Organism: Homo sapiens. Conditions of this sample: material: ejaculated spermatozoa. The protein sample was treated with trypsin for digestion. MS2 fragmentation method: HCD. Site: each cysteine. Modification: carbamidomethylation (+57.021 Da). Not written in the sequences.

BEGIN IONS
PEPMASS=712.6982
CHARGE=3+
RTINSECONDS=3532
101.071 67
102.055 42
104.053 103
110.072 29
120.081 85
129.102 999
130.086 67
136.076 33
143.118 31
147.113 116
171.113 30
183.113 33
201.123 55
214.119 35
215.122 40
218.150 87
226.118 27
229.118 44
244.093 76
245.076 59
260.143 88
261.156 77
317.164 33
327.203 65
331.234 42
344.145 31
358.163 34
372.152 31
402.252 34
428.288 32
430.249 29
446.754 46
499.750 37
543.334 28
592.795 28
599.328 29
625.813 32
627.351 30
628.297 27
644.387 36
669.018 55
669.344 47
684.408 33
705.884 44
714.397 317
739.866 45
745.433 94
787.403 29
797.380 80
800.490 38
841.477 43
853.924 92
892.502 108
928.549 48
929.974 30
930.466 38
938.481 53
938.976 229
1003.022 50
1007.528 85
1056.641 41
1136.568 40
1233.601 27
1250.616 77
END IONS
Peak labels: 147.113: y1 +K; 261.156: y2 +N; 644.387: y5 +NRI; 745.433: y6 +T; 892.502: y7 +F; 446.754: y7^2; 1007.528: y8 +D; 1136.568: y9 +Q(+0.98); 1250.616: y10 +N; 625.813: y10^2; 739.866: y12^2 +EV; 797.380: y13^2 +D; 853.924: y14^2 +I; 938.976: y16^2 +GL; 1003.022: y17^2 +K; 669.018: y17^3; 260.143: b2 +MK; 317.164: b3 +G; 430.249: b4 +L; 543.334: b5 +I; 787.403: b7 +DE; 129.102: y1-H2O; 130.086: y1-NH3; 929.974: y16-H2O^2; 930.466: y16-NH3^2; 402.252: a4; 143.118: internal-GL-CO; 171.113: internal-GL; 201.123: internal-ID-CO; 214.119: internal-VN; 229.118: internal-ID; 244.093: internal-NQ(+0.98); 245.076: internal-DE; 344.145: internal-DEV; 358.163: internal-IDE; 102.055: immonium E; 104.053: immonium M; 120.081: immonium F
Sequence: MKGLIDEVNQ(+0.98)DFTNRINK, probability 0.95 or MKGLIDEVN(+0.98)QDFTNRINK, probability 0.05
Calculated monoisotopic mass: 2135.0681 Da
Matched intensity: 71%
Measured neutral mass: 2135.073 Da